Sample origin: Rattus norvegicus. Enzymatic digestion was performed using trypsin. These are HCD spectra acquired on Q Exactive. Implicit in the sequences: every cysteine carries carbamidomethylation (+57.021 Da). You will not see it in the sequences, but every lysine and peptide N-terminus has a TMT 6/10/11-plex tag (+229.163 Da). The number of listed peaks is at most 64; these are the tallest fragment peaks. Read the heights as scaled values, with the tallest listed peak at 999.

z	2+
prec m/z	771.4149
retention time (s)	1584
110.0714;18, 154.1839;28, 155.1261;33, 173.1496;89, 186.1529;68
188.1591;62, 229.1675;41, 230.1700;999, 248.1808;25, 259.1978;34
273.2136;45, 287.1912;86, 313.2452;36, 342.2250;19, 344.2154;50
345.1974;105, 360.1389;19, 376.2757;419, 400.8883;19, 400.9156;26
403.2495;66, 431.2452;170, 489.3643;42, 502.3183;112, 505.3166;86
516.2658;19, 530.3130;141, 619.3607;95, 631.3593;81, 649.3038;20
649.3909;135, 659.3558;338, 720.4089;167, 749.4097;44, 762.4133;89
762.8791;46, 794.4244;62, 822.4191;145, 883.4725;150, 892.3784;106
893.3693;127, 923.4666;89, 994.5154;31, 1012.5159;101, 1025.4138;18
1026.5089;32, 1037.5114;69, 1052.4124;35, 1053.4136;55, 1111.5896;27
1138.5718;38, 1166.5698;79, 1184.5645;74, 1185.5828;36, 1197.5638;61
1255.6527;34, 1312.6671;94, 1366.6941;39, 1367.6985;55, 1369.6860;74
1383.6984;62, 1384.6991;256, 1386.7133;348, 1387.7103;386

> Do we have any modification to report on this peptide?
No, none.

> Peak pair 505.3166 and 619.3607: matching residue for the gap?
The gap amounts to 114.0441; the matching residue is asparagine (N) at residue mass 114.0429.

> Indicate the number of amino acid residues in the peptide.
The peptide has 10 residues.

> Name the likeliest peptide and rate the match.
1. GGSVEYTNEK [confident, 99%]

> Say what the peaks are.
whole tag at 230.1700, y1 at 376.2757, b5 at 659.3558, b3 at 431.2452, y4 at 720.4089, y5 at 883.4725, b6 at 822.4191, b4 at 530.3130, a4 at 502.3183, y6 at 1012.5159, y3 at 619.3607, b7 at 923.4666, parent-H2O 2+ at 762.4133, b1 at 287.1912, y2 at 505.3166, a5 at 631.3593, b8 at 1037.5114, a3 at 403.2495, a6 at 794.4244, b2 at 344.2154, a1 at 259.1978, y7 at 1111.5896

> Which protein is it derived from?
Piezo-type mechanosensitive ion channel component 1 (Piezo1, Q0KL00), residues 2318 to 2327 (not unique: other genes encoding it, 1).

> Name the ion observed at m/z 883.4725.
The identity of the m/z 883.4725 peak is y5: the last 5 residues (YTNEK), charge 1+.

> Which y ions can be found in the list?
y1, y2, y3, y4, y5, y6 and y7.